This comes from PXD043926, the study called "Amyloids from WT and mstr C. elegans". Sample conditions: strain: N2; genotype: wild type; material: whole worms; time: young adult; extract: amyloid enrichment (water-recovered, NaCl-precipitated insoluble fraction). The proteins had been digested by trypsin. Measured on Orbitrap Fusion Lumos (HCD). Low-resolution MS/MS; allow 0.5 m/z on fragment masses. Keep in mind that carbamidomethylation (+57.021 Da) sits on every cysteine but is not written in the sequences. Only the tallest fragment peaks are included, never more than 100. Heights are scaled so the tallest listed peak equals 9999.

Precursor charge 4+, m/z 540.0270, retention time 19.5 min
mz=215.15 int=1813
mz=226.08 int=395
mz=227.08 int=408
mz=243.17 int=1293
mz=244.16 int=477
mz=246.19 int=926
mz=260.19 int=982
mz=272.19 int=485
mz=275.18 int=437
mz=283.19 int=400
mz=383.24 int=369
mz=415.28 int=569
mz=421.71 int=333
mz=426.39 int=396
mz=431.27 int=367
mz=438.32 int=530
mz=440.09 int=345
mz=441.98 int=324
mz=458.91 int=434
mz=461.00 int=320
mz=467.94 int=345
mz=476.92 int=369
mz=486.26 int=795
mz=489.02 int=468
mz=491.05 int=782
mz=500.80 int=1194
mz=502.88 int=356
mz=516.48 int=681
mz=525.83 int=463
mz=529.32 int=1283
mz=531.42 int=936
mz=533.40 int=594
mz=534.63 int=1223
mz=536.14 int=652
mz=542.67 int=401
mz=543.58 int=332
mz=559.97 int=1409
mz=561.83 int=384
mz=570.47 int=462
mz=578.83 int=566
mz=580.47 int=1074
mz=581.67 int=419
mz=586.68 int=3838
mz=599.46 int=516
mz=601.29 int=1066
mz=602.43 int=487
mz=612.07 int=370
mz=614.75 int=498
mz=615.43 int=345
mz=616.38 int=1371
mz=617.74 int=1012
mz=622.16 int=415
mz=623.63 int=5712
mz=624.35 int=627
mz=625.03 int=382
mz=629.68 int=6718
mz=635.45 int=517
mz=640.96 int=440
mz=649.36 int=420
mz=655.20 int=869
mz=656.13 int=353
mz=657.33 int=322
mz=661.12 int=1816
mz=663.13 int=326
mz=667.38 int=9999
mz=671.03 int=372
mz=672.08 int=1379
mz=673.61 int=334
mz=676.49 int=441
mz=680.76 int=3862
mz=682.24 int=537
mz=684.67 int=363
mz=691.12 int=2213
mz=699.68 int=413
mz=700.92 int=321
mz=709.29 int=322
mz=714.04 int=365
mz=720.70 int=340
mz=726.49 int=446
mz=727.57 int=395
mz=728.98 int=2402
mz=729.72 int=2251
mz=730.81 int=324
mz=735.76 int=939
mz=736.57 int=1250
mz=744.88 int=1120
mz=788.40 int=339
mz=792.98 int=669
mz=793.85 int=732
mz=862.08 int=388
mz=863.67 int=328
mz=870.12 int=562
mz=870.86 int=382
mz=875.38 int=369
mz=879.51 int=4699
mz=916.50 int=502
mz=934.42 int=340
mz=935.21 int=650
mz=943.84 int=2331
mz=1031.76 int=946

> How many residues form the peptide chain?
A total of 18 residues.

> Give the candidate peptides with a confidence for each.
SALEGDKPLSKDWEYYKK
How sure: 99%

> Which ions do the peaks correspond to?
272.19 = b3, 275.18 = y2, 438.32 = y3, 529.32 = y12^3, 580.47 = y8^2 or y14-H2O^3, 586.68 = y14^3, 601.29 = y4, 602.43 = y4 M+1, 623.63 = y9^2, 629.68 = y15^3, 667.38 = y16^3, 680.76 = y10^2, 728.98 = y11^2, 916.50 = y6, 943.84 = y15^2

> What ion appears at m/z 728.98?
You are looking at y11^2 at m/z 728.98, which corresponds to the last 11 residues (PLSKDWEYYKK), charge 2+.

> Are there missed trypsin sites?
Number missed: 2, directly after K11 and K17.

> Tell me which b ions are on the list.
b3.

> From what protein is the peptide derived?
NADH dehydrogenase [ubiquinone] 1 beta subcomplex subunit 10 (ndub-10, Q93831), residues 223 to 240.